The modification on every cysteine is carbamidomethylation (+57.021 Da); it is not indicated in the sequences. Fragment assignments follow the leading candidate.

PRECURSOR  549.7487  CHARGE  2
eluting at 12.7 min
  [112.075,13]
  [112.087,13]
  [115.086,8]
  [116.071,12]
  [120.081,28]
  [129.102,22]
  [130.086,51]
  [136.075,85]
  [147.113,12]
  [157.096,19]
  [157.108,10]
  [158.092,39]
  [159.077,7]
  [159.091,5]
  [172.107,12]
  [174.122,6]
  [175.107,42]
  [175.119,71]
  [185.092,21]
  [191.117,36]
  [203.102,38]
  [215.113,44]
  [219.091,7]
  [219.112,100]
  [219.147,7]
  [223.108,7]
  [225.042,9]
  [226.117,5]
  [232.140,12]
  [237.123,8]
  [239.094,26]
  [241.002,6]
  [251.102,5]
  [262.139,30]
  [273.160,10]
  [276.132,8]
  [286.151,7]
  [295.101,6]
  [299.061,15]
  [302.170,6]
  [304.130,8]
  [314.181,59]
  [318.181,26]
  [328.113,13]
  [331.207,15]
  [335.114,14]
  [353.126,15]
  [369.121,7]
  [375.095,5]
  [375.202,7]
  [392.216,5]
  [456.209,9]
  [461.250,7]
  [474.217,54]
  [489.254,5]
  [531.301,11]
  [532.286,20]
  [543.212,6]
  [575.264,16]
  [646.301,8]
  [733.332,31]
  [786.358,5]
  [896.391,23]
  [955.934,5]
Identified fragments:
mz,ion
147.113,y1+
262.139,y2+
474.217,y4+
575.264,y5+
646.301,y6+
733.332,y7+
896.391,y8+
203.102,b2+
129.102,y1-H2O+
130.086,y1-NH3+
456.209,y4-H2O+
185.092,b2-H2O+
175.107,a2+
328.113,int. PDD
136.075,immonium Y
Proposed peptides:
1. TTYSATPDDK, confident
PTMs: none
Molecular formula: C46H71N11O20
Precursor error: -4.4 ppm
Intensity explained: 37%
Neutral mass: 1097.483 Da
Order taken from the database: P7-D8

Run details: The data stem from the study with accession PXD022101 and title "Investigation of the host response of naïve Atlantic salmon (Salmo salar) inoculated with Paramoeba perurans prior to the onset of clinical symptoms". The sample originates from Salmo salar. Recorded for this sample: material: blood serum. For digestion, trypsin was used. The fragmentation method was HCD, and the measurements were made on Q Exactive.